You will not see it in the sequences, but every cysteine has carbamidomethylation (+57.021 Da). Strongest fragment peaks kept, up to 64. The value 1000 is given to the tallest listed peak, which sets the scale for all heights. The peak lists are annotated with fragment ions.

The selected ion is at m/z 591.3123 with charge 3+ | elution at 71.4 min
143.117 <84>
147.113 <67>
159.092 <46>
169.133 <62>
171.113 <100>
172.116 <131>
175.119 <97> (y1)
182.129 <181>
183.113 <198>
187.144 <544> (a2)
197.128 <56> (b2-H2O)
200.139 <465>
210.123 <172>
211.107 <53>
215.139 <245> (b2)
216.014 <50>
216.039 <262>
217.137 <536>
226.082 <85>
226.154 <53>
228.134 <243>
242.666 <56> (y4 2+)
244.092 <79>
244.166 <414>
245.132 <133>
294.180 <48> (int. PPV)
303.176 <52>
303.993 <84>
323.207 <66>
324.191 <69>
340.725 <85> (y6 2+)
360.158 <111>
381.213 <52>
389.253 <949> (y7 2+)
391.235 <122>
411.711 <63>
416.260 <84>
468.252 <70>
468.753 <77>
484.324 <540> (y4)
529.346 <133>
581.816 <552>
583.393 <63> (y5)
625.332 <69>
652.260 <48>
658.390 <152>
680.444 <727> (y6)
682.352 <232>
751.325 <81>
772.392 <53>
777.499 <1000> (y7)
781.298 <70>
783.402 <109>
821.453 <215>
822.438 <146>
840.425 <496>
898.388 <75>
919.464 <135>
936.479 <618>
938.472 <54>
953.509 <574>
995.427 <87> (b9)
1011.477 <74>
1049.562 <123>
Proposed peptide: TLYSSAENEPPVPLVR (0.90)
Precursor error: -0.1 ppm
Matched intensity: 35%
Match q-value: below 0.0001
Order not fixed by the main ion series: T1-L2, Y3-E9, P13-V15
Probably mixed in: QVIGTGSFFPK (2+), giving y1 147.113, b2 228.134, y2 244.166, y3 391.235, y5 625.332, y6 682.352, y7 783.402, y8 840.425, y9 953.509

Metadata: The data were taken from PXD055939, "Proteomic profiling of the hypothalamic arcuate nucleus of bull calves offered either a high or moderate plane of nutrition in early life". Sample from Bos taurus. Tissue homogenised with beads, protein extracted and digested with the PreOmics iST kit; peptides in 3% acetonitrile/0.1% formic acid analysed by label-free nanoLC-MS/MS on an M-Class UPLC coupled to a Q Exactive HF-X; MaxQuant/Andromeda search. The sample: material: hypothalamic arcuate nucleus. The digest was prepared with trypsin. The method of fragmentation was HCD.